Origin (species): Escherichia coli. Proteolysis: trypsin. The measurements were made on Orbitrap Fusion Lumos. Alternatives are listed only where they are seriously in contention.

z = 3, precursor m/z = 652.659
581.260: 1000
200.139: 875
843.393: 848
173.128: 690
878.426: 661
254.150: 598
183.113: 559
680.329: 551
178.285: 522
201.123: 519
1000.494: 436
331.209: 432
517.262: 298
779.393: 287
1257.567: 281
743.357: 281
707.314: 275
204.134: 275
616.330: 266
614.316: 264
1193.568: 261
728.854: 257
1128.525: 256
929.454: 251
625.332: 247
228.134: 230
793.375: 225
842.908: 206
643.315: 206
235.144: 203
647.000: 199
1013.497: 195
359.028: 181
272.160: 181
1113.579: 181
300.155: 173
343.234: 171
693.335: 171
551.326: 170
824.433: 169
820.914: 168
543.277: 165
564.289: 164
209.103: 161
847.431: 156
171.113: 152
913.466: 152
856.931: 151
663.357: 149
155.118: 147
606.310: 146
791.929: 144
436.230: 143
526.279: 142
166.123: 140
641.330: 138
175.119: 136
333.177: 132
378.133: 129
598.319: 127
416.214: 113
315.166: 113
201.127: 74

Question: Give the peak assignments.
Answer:
y2: 204.134
y3: 333.177
y5: 581.260
y6: 680.329
y7: 843.393
y9: 1013.497
y10: 1128.525
y11: 1257.567
y12^2: 693.335
y13^2: 728.854
y14^2: 793.375
y15^2: 842.908
y16^2: 878.426
b2: 201.123
b3: 272.160
b10: 1000.494
b11: 1113.579
y3-H2O: 315.166
y4-CH4SO: 416.214
y5-CH4SO: 517.262
y6-CH4SO: 616.330
y7-CH4SO: 779.393
y11-CH4SO: 1193.568
b2-H2O: 183.113
b3-H2O: 254.150
a2: 173.128
internal-AV: 171.113
internal-AK: 200.139
internal-AVE: 300.155
internal-TM(+15.99)E: 378.133

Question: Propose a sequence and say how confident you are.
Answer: VTAVEAKEDGIYVTM(+15.99)EGK (confident, 99%)

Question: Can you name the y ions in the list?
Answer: y2, y3, y5, y6, y7, y9, y10, y11, y12, y13, y14, y15 and y16.

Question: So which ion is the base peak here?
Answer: m/z 581.260: y5, the last 5 residues (TMEGK), charge 1+.